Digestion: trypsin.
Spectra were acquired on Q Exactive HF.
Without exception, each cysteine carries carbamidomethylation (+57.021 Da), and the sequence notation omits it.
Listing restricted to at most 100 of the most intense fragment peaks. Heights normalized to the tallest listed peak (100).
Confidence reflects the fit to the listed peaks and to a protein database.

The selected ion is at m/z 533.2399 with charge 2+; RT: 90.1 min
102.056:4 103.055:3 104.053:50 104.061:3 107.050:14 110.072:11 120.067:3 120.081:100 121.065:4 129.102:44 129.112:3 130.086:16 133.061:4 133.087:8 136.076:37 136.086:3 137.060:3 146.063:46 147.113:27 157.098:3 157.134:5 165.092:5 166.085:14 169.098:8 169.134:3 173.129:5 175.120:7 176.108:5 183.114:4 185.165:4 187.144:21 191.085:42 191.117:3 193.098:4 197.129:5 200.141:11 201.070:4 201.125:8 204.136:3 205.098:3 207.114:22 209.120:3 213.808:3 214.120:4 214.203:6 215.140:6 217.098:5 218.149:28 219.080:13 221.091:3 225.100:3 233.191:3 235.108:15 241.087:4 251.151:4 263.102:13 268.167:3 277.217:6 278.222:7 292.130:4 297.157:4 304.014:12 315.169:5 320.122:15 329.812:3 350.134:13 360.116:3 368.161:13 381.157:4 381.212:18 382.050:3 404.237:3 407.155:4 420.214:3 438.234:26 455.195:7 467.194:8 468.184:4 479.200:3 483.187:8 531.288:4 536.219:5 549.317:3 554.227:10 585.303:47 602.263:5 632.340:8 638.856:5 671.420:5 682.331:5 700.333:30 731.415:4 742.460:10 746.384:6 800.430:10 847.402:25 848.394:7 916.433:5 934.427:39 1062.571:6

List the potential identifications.
  MSFDFGYAK (near certain, 99%)

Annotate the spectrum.
104.053 (imm M) | 120.081 (imm F) | 129.102 (y1-18) | 130.086 (y1-17) | 136.076 (imm Y) | 147.113 (y1) | 191.085 (a2) | 193.098 (GY-28 internal) | 200.141 (y2-18) | 201.070 (b2-18) | 201.125 (y2-17) | 205.098 (FG internal) | 207.114 (SF-28 internal) | 217.098 (SF-18 internal) | 218.149 (y2) | 219.080 (b2) | 221.091 (GY internal) | 235.108 (SF internal) | 263.102 (FD internal) | 292.130 (GYA internal) | 320.122 (DFG internal) | 350.134 (SFD internal) | 368.161 (FGY internal) | 381.212 (y3) | 438.234 (y4) | 467.194 (FDFG internal) | 483.187 (DFGY internal) | 585.303 (y5) | 700.333 (y6) | 847.402 (y7) | 934.427 (y8)

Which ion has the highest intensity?
The peak at m/z 120.081 is assigned to imm F, which represents the immonium ion of phenylalanine.

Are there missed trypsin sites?
There are none.

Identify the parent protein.
Lipoprotein (HCBAA847_1838, A0AAI8QHT0), residues 165 to 173 (not unique: other genes encoding it, 1).